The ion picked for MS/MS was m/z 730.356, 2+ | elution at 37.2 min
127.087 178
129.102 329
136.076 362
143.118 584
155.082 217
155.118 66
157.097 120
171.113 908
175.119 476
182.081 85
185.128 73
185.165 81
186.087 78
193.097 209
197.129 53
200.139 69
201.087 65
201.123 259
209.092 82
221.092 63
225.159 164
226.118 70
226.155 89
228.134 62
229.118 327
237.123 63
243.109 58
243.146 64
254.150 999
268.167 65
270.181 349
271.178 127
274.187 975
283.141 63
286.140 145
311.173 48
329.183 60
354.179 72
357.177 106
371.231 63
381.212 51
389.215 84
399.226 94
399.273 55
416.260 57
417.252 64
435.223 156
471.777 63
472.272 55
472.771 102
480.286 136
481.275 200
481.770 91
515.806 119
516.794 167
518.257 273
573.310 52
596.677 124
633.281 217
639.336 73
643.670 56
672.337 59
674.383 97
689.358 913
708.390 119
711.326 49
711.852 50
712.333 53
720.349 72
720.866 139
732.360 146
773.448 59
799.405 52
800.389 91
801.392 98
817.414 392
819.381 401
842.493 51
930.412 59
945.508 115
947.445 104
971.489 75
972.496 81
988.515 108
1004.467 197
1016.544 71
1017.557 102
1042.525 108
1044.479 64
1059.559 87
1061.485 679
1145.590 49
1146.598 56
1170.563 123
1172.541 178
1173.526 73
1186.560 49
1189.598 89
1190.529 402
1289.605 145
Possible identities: {"AVVEGGQSVDEDVR": 0.99}
PTMs: none
Monoisotopic mass: 1458.6951 Da
Protein: General vesicular transport factor p115 (PTSG_05951, F2UD91)
Position in protein: 319-332
Species: Salpingoeca rosetta
Fragment ions: {"175.12": "y1", "274.19": "y2", "389.22": "y3", "518.26": "y4", "633.28": "y5", "732.36": "y6", "819.38": "y7", "947.45": "y8", "1004.47": "y9", "1061.49": "y10", "1190.53": "y11", "1289.61": "y12", "171.11": "b2", "270.18": "b3", "399.23": "b4", "930.41": "y8-NH3", "381.21": "b4-H2O", "711.33": "b8-NH3", "143.12": "a2", "371.23": "a4", "243.11": "GGQ internal", "286.14": "VEG internal"}

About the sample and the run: Enzymatic digestion was performed using trypsin.